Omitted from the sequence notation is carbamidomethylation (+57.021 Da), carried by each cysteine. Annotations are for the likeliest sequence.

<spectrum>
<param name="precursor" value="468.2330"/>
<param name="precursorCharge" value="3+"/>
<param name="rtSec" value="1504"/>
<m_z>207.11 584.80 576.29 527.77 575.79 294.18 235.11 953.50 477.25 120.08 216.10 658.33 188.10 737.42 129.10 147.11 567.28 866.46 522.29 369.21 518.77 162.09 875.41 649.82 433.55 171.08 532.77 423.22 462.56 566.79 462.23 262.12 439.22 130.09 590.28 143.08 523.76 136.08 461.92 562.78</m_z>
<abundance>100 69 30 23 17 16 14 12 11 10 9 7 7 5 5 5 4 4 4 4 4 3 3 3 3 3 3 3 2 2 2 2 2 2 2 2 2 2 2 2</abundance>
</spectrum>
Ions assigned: 147.11 (y(1)), 294.18 (y(2)), 423.22 (y(3)), 522.29 (y(4)), 737.42 (y(6)), 369.21 (y(6)(2+)), 866.46 (y(7)), 953.50 (y(8)), 477.25 (y(8)(2+)), 527.77 (y(9)(2+)), 584.80 (y(10)(2+)), 658.33 (y(11)(2+)), 439.22 (y(11)(3+)), 235.11 (b(2)), 129.10 (y(1)-18), 130.09 (y(1)-17), 518.77 (y(9)-18(2+)), 575.79 (y(10)-18(2+)), 576.29 (y(10)-17(2+)), 649.82 (y(11)-17(2+)), 207.11 (a(2)), 462.23 (precursor-18(3+)), 462.56 (precursor-17(3+)), 188.10 (int. NT-28), 216.10 (int. NT), 262.12 (int. FN), 120.08 (F immonium)
Suggested sequence: SFNTSESKVEFK
Estimated confidence: very strong, 99%
Modifications: none
Calculated monoisotopic mass: 1401.6776 Da
Mass error: -0.3 ppm
Measured neutral mass: 1401.677 Da
Residues whose order the peaks leave open: S7-K8

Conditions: The sample: run type: standard. Fragmentation | HCD. No biological sample was used; the peptides were synthesised.